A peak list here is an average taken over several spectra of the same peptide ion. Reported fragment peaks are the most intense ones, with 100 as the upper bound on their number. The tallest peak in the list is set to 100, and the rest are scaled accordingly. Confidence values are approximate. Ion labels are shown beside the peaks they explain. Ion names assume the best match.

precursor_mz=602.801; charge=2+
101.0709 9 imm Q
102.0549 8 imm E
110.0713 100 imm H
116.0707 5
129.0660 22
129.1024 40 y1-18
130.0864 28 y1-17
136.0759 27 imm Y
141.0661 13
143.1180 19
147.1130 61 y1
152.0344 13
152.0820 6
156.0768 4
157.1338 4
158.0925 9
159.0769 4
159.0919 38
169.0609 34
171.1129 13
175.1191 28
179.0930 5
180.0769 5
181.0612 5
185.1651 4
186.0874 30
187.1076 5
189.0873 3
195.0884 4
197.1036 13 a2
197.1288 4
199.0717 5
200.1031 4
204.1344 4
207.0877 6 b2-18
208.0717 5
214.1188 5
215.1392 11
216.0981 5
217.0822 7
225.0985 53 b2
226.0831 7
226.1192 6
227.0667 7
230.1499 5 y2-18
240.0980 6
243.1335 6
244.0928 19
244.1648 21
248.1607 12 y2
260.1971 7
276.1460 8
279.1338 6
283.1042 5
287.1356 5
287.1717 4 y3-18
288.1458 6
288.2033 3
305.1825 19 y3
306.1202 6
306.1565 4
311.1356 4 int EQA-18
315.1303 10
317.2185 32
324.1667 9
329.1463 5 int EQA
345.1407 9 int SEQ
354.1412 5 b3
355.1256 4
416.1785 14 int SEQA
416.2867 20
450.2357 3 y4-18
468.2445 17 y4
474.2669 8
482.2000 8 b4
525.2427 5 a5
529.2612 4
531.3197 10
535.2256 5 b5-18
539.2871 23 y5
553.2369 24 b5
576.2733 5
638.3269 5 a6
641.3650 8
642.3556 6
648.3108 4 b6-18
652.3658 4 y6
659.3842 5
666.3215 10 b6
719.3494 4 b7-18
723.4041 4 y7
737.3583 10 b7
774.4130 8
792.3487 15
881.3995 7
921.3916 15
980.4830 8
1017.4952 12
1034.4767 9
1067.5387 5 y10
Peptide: HSEQAIAYGTK (99%)
Modified residues: none
Calculated mass: 1203.5884 Da
Order taken from the database: none

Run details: Sample: Escherichia coli. Fragmented by HCD.